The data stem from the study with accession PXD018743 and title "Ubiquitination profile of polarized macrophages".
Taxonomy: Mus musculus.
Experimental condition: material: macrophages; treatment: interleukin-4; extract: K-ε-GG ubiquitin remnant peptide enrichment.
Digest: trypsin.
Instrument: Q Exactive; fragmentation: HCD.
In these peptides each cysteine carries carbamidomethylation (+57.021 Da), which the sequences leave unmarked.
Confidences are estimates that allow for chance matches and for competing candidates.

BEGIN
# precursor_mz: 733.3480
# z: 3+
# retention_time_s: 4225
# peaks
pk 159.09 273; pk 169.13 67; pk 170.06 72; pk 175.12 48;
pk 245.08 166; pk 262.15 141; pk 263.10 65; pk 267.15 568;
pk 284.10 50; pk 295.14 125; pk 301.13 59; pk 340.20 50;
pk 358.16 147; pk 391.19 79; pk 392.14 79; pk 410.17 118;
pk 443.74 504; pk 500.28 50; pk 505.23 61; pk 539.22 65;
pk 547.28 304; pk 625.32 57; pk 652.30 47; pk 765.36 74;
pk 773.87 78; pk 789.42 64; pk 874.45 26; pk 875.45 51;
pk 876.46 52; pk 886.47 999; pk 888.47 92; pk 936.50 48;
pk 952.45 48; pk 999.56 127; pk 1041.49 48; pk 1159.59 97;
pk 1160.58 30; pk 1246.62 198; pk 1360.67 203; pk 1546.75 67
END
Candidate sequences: {"FFDELWNSCLPK[+114.0429]GVESR": 0.99}
Modifications: a diglycine remnant of ubiquitin on K12 | Formula: C98H144N26O30S | Share of listed intensity explained: 89% | Bonds covered: 14 of 16 | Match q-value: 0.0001 | Organism: Mus musculus | Measured neutral mass: 2197.022 Da | Order not shown by the fragments: G13-V14
Peaks accounted for:
m/z 159.09: imm. W
m/z 175.12: y1
m/z 245.08: int(DE)
m/z 262.15: y2
m/z 263.10: int(FD)
m/z 267.15: a2
m/z 295.14: b2
m/z 301.13: int(WN)
m/z 340.20: int(PK[+114.0429])
m/z 358.16: int(DEL)
m/z 391.19: y3
m/z 392.14: int(FDE)
m/z 410.17: b3
m/z 443.74: y7(2+)
m/z 500.28: y8(2+)
m/z 505.23: int(FDEL)
m/z 539.22: b4
m/z 547.28: y5
m/z 652.30: b5
m/z 765.36: y12-17(2+)
m/z 773.87: y12(2+)
m/z 789.42: y6
m/z 886.47: y7
m/z 952.45: y15(2+)
m/z 999.56: y8
m/z 1159.59: y9
m/z 1246.62: y10
m/z 1360.67: y11
m/z 1546.75: y12